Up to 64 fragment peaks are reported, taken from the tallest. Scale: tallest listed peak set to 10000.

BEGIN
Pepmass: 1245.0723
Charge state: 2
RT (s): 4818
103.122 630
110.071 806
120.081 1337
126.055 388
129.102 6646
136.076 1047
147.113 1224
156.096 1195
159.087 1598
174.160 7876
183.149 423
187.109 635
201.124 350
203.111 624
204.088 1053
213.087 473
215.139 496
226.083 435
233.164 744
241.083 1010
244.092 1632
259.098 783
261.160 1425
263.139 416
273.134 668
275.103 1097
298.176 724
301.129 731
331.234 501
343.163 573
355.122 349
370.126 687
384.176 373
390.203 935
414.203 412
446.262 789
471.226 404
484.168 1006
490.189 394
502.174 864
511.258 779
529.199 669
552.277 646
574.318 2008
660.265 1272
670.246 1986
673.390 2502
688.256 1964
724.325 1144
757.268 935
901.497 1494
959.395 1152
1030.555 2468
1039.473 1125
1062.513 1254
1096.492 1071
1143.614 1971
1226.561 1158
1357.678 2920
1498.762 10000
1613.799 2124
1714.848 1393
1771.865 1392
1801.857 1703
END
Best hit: EEENWSTDPEEIEEVVQDAIK
Chance of being right: 90%
Next best: none close
Chemical formula: C106H161N25O44; Monoisotopic mass: 2488.1129 Da; Precursor error: +6.9 ppm
Peak identities:
mz,ion
1498.762,y13
129.102,y1-H2O
673.390,y6
1030.555,y9
1613.799,y14
574.318,y5
670.246,b5-H2O
1143.614,y10
688.256,b5
1801.857,y16
244.092,int. EN
901.497,y8
1714.848,y15
660.265,a5
147.113,y1
241.083,b2-H2O
484.168,b4-H2O
757.268,b6-H2O
502.174,b4
446.262,y4
259.098,b2
301.129,int. NW
370.126,b3-H2O
273.134,int. NW-CO
343.163,int. VQD
331.234,y3
213.087,int. DP
226.083,int. EN-H2O
490.189,int. WSTD

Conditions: Proteolysis was carried out with trypsin.